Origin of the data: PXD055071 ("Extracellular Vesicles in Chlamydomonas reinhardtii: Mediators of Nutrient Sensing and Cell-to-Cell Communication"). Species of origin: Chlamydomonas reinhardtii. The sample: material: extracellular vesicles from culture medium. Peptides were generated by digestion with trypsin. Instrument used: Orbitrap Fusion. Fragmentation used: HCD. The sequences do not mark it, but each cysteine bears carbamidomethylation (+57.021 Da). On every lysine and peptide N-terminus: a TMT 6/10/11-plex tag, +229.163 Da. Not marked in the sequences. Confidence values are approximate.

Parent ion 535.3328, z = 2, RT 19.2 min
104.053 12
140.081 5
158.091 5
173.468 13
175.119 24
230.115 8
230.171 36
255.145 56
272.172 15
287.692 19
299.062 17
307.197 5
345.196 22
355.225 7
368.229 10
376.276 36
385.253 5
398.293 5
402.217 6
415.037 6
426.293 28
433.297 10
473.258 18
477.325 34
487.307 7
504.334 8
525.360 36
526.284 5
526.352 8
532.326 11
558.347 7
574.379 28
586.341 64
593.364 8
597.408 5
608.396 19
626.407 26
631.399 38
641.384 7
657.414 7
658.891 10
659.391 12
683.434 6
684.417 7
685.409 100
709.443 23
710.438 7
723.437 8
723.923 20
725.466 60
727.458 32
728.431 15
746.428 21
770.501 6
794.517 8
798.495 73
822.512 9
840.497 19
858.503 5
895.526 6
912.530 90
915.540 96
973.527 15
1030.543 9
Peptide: DGALVLPR
Match probability: 99%
Matched intensity: 39%; Bond coverage: 7 of 7; Taxon: Chlamydomonas reinhardtii; Residues whose order the peaks leave open: none
Peak labels:
m/z 158.091: y1-NH3
m/z 175.119: y1
m/z 230.171: tag ion
m/z 255.145: y2-NH3
m/z 272.172: y2
m/z 345.196: b1
m/z 368.229: y3-NH3
m/z 385.253: y3
m/z 402.217: b2
m/z 473.258: b3
m/z 558.347: a4
m/z 586.341: b4
m/z 597.408: y5
m/z 657.414: a5
m/z 685.409: b5
m/z 725.466: y7
m/z 770.501: a6
m/z 798.495: b6